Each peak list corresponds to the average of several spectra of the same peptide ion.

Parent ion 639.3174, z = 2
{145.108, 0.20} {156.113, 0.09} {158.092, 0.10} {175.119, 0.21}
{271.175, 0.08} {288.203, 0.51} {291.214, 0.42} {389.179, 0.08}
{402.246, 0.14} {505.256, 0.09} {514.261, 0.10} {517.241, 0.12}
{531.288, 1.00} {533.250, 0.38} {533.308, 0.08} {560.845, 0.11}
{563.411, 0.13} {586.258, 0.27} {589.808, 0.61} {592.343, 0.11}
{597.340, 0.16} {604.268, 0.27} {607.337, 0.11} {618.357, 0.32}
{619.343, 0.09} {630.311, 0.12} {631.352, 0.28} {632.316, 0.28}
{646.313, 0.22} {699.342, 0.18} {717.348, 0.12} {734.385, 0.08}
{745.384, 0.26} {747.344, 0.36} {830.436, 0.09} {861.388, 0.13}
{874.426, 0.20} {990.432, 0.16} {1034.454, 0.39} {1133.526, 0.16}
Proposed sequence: (itraq4)-VC(cam)EVDNELR (confidence 99%)
Modified residues: an iTRAQ 4-plex tag on the N-terminus and carbamidomethylation on C2
Cleavages seen: 8 of 8
Ion assignments:
{145.108, 0.20}(tag ion) {156.113, 0.09}(?) {158.092, 0.10}(y1-17) {175.119, 0.21}(y1)
{271.175, 0.08}(y2-17) {288.203, 0.51}(y2) {291.214, 0.42}(?) {389.179, 0.08}(?)
{402.246, 0.14}(?) {505.256, 0.09}(a3) {514.261, 0.10}(y4-17) {517.241, 0.12}(?)
{531.288, 1.00}(y4) {533.250, 0.38}(b3) {533.308, 0.08}(?) {560.845, 0.11}(?)
{563.411, 0.13}(?) {586.258, 0.27}(?) {589.808, 0.61}(?) {592.343, 0.11}(?)
{597.340, 0.16}(?) {604.268, 0.27}(?) {607.337, 0.11}(?) {618.357, 0.32}(?)
{619.343, 0.09}(?) {630.311, 0.12}(parent-18(2+)) {631.352, 0.28}(?) {632.316, 0.28}(b4)
{646.313, 0.22}(y5) {699.342, 0.18}(?) {717.348, 0.12}(?) {734.385, 0.08}(?)
{745.384, 0.26}(y6) {747.344, 0.36}(b5) {830.436, 0.09}(?) {861.388, 0.13}(b6)
{874.426, 0.20}(y7) {990.432, 0.16}(b7) {1034.454, 0.39}(y8) {1133.526, 0.16}(?)

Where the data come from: This one is from Plasmodium falciparum. The peptide ions were fragmented by HCD.